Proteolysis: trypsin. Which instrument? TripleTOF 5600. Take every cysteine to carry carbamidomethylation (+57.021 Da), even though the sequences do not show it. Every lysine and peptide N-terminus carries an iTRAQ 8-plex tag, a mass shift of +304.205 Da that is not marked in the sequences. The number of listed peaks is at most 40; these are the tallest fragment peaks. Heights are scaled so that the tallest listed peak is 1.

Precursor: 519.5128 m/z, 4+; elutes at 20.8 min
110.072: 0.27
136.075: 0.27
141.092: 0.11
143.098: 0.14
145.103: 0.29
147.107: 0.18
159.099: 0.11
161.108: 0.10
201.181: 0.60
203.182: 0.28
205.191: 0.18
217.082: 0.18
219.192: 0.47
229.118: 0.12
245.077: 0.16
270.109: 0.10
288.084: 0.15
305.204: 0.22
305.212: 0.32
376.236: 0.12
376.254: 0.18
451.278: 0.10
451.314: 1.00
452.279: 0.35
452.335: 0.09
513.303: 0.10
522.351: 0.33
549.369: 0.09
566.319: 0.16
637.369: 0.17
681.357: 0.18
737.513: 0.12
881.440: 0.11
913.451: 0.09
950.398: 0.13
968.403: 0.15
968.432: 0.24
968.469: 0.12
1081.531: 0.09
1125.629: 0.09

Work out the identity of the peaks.
451.314  y1 +K
522.351  y2 +A
637.369  y3 +D
881.440  y5 +DE
452.279  b1 +F
566.319  b2 +N
681.357  b3 +D
968.432  b6 +DGD
1081.531  b7 +L
950.398  b6-H2O
305.212  intact tag

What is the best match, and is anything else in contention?
FNDDGDLIDEDAK, very strong

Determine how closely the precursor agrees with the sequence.
Theory gives m/z 519.5152; the error is then -4.6 ppm.